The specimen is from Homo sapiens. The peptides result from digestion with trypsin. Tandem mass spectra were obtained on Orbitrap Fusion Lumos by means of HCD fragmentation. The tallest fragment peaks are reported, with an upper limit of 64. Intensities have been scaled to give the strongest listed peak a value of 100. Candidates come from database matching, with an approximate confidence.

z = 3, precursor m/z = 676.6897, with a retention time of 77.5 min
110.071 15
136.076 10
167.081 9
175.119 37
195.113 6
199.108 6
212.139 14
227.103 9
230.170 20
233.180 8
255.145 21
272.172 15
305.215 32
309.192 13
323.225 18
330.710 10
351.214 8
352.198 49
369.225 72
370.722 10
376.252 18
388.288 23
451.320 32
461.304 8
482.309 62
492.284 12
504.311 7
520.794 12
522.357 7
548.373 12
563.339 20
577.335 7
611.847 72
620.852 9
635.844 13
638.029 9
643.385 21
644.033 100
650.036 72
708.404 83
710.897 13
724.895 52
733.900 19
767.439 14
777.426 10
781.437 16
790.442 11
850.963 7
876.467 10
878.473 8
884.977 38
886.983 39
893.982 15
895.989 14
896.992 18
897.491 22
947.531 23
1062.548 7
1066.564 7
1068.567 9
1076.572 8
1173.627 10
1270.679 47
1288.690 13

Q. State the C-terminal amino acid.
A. R = arginine.

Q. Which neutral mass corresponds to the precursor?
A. 2027.047 Da. Working: subtract the proton mass 1.00728 from the m/z, then multiply by 3.

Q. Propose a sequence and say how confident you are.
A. [+304.2071]-AQRPPEGLS[+79.9663]PELPPR
Estimated confidence: very strong

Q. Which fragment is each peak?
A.
p-H3PO4+++	644.033
y6+	708.404
b9-H3PO4++	611.847
y3+	369.225
y4+	482.309
b11-H3PO4++	724.895
y3-NH3+	352.198
y12-H3PO4+	1270.679
y1+	175.119
intact tag	305.215
y9-H3PO4+	947.531
y2-NH3+	255.145
b3-NH3+	643.385
b1+	376.252
b12-H3PO4++	781.437
y2+	272.172
y12-H3PO4++	635.844
b6++	492.284
b7++	520.794
b3++	330.710
b4-NH3++	370.722
y7-H3PO4+	777.426
y11-H3PO4+	1173.627
int(PE)	227.103
y10-H3PO4+	1076.572
y3-H2O+	351.214
b2+	504.311
b8++	577.335
int(PP)	195.113
int(PE-CO)	199.108

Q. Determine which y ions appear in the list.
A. y1, y2, y3, y4 and y6.

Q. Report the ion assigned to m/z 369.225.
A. m/z 369.225 is labelled y3+, which refers to the last 3 residues (PPR), charge 1+.

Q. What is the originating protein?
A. Serine/threonine-protein kinase LMTK3 (LMTK3, Q96Q04), residues 224 to 238.

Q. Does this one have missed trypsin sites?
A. No.